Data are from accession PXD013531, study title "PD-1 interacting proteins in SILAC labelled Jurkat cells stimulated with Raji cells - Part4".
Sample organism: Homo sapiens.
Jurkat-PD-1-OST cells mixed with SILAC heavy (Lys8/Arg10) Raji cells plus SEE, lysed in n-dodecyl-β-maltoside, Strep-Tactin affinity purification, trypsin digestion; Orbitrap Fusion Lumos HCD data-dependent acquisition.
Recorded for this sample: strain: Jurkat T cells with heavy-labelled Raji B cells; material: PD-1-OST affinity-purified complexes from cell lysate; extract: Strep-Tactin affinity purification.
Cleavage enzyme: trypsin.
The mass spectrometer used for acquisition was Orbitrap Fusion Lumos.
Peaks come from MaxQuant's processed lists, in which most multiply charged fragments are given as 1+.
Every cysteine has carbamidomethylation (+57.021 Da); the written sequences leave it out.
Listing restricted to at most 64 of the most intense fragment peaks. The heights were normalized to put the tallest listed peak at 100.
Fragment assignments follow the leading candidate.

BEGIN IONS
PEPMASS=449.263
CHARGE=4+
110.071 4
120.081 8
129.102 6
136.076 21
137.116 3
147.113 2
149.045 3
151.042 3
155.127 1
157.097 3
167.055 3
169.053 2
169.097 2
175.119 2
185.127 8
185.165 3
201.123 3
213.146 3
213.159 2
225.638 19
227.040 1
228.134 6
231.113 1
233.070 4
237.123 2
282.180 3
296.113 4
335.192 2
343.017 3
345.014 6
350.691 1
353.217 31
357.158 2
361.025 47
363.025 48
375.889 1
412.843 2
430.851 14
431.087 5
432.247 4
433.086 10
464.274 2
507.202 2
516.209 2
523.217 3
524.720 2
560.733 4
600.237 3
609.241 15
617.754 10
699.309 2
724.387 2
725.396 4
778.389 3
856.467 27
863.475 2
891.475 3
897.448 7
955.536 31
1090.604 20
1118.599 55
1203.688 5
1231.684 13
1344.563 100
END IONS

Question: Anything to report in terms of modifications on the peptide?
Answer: Yep: a heavy SILAC label on R6 and a heavy SILAC label on R16.

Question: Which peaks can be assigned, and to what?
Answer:
m/z 185.127: y(1) +R(+10)
m/z 353.217: y(3) +PA
m/z 225.638: y(4)++ +P
m/z 282.180: y(5)++ +L
m/z 157.097: b(2) +GV
m/z 228.134: b(3) +A
m/z 856.467: b(8)
m/z 955.536: b(9) +V
m/z 1118.599: b(10) +Y
m/z 1231.684: b(11) +L
m/z 129.102: a(2)
m/z 1090.604: a(10)
m/z 1203.688: a(11)
m/z 110.071: H immonium
m/z 136.076: Y immonium

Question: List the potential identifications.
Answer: GVALHR(+10)PDVYLLPPAR(+10)
Reliability: firm, 99%

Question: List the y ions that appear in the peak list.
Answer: y1, y3, y4 and y5.

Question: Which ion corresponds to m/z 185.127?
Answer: The peak at m/z 185.127 is the ion y(1), which here means the last residue (R), charge 1+.